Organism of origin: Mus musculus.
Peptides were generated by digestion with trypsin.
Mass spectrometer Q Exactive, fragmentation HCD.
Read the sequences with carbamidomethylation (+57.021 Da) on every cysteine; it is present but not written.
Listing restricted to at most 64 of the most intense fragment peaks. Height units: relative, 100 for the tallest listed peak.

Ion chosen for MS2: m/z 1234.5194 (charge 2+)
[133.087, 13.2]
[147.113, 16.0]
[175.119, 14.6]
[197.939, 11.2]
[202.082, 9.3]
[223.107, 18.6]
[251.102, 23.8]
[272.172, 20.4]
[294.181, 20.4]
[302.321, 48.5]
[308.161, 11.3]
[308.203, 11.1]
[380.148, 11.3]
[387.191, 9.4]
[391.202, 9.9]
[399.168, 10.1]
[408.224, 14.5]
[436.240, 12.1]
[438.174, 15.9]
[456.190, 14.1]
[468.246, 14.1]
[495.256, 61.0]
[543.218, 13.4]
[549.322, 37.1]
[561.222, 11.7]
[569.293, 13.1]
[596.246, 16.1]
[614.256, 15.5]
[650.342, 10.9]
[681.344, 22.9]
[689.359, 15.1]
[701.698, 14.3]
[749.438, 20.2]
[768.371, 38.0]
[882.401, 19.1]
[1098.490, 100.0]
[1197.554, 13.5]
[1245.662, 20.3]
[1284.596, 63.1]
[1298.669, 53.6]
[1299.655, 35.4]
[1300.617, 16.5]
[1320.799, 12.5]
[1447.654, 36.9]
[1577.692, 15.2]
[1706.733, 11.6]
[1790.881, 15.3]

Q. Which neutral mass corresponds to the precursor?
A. 2467.024 Da, i.e. (m/z − 1.00728) × 2.

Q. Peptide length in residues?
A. Peptide length = 24 residues.

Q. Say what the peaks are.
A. y1 (147.113), int(NS) (202.082), int(YS-CO) (223.107), int(YS) (251.102), y2 (294.181), int(EYS) (380.148), y3-NH3 (391.202), b6-H2O (399.168), y3 (408.224), b7-H2O (456.190), y4 (495.256), b8-H2O (543.218), b8 (561.222), b9-H2O (614.256), y5 (681.344), y6 (768.371), y7 (882.401), y9 (1098.490), y10 (1197.554), y11 (1284.596), y12 (1447.654)

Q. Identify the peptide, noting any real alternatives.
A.
* AGGSGSGSAMEEYSVSENSWSNFK, secure, 99%

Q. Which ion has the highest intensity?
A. It is y9 at m/z 1098.490: the last 9 residues (SENSWSNFK), charge 1+.

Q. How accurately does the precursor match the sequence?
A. The calculated m/z is 1234.5190, so the error is +0.3 ppm.

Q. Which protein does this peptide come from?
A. Seminal vesicle secretory protein 5 (Svs5, P30933), residues 44 to 67.